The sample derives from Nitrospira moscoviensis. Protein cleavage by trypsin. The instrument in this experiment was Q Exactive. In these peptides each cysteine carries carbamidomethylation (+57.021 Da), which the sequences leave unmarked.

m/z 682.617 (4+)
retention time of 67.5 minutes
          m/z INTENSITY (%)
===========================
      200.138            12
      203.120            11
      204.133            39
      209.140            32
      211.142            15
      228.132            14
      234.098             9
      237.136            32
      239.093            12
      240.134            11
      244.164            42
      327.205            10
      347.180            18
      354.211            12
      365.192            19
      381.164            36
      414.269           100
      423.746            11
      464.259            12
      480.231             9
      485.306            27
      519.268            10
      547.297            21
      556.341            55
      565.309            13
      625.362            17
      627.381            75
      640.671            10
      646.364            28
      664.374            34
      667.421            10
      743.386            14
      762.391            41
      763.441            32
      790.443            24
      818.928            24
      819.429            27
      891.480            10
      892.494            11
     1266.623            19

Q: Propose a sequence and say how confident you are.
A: {"HVQVTVVTESGEKELVTTYAAAPIGK": "very high"}

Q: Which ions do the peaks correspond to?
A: 204.133 -> y2, 414.269 -> y4, 485.306 -> y5, 556.341 -> y6, 627.381 -> y7, 790.443 -> y8, 891.480 -> y9, 237.136 -> b2, 365.192 -> b3, 464.259 -> b4, 565.309 -> b5, 664.374 -> b6, 763.441 -> b7, 1266.623 -> b12, 762.391 -> b14^2, 818.928 -> b15^2, 347.180 -> b3-H2O, 547.297 -> b5-H2O, 646.364 -> b6-H2O, 423.746 -> b8-H2O^2, 209.140 -> a2, 200.138 -> internal VQ-CO, 211.142 -> internal PI, 228.132 -> internal VQ, 240.134 -> internal AAP, 819.429 -> b15^2 isotope

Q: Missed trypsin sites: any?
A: 1 skipped, after K13.